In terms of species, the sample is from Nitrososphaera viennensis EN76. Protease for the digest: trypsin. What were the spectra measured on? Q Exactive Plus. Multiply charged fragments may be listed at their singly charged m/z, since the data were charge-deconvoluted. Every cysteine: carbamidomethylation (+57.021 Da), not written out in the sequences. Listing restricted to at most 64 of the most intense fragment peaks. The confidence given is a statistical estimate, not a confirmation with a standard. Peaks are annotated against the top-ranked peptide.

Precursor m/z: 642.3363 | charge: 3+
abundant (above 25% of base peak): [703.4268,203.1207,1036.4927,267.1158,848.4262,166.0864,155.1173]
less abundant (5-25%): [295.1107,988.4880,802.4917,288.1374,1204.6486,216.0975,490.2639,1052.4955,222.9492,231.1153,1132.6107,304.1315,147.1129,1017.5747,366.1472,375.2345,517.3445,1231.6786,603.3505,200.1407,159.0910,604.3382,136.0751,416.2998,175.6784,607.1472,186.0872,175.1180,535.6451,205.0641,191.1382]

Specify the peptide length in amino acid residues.
16 amino acid residues.

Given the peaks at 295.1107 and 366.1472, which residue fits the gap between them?
The match is alanine (A): gap 71.0365, residue mass 71.0371.

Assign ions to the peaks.
y1+ = 147.1129, Imm-W = 159.0910, y3-NH3++ = 200.1407, a2+ = 267.1158, b2+ = 295.1107, b3+ = 366.1472, y3+ = 416.2998, y4+ = 517.3445, y5+ = 703.4268, y6+ = 802.4917, y8+ = 1017.5747, y9+ = 1132.6107, y10+ = 1231.6786

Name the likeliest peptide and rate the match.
{"M[+15.9949]FANTLVDNTVWTLRK": "very strong, 99%"}

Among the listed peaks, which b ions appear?
b2 and b3.

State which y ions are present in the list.
y1, y3, y4, y5, y6, y8, y9 and y10.

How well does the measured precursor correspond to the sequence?
Theoretical m/z = 642.3365, thus error = -0.3 ppm.

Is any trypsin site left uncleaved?
1; cleavage was missed after R15.